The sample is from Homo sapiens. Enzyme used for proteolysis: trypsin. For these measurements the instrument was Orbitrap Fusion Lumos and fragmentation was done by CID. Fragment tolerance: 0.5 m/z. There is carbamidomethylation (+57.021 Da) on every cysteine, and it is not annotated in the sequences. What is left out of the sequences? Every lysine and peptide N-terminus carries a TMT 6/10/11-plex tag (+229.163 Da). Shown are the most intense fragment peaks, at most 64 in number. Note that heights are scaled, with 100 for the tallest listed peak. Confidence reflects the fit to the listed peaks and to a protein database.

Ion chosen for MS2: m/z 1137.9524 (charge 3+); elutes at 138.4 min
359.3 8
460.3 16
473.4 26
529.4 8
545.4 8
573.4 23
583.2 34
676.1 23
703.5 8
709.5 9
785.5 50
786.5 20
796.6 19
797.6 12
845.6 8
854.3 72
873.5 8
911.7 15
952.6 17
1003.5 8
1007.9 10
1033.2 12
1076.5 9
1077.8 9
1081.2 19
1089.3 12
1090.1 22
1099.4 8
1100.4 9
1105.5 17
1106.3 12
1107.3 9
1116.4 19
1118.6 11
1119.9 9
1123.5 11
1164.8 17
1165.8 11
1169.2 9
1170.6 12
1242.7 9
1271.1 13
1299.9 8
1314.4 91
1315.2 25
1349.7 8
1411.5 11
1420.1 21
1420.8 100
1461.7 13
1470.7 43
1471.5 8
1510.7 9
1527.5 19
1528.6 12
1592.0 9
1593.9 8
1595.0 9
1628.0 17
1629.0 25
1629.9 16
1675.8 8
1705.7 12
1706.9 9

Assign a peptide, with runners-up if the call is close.
ETLPDSGFSANIEDINEADLVRPLLPK 0.99

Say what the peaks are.
1314.4 (y22^2), 854.3 (y13^2), 785.5 (b5), 1470.7 (b25^2), 583.2 (y8^2), 473.4 (y2), 676.1 (y10^2), 573.4 (b3), 1090.1 (y17^2), 786.5 (b5 13C), 1527.5 (y26^2), 796.6 (y5), 1164.8 (y8), 952.6 (y6), 460.3 (b2), 911.7 (y14^2), 1461.7 (b12), 1271.1 (y21^2), 797.6 (y5 13C), 1705.7 (b14), 1165.8 (y8 13C), 1706.9 (b14 13C), 1595.0 (y12 13C), 1076.5 (b8), 1593.9 (y12), 545.4 (a3), 1299.9 (b22-H2O^2)

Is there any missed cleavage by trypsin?
It has none.